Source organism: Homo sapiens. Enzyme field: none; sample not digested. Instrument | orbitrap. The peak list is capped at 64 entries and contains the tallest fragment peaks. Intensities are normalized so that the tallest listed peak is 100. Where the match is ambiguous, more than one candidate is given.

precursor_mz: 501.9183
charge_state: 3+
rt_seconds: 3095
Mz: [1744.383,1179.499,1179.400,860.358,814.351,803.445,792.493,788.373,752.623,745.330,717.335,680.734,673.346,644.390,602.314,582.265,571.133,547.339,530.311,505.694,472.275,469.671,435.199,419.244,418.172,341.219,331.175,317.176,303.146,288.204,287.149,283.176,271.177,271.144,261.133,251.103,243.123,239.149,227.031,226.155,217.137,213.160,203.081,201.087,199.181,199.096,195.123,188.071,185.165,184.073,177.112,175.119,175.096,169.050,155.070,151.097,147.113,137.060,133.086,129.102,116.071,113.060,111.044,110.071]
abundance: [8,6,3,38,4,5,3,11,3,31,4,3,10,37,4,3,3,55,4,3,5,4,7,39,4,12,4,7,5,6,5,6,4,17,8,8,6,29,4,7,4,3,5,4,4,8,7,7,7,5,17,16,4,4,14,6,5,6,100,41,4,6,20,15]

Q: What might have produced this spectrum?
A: DYRYFDPKMLR 0.99

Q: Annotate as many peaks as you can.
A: 175.119: y1 | 288.204: y2 | 419.244: y3 | 547.339: y4 | 644.390: y5 | 435.199: b3 | 745.330: b5 | 860.358: b6 | 271.177: y2-NH3 | 530.311: y4-NH3 | 418.172: b3-NH3 | 251.103: a2 | 717.335: a5 | 582.265: internal RYFD

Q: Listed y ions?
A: y1, y2, y3, y4 and y5.

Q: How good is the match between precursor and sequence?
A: Calc. m/z 501.9186, error -0.6 ppm.

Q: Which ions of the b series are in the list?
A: b3, b5 and b6.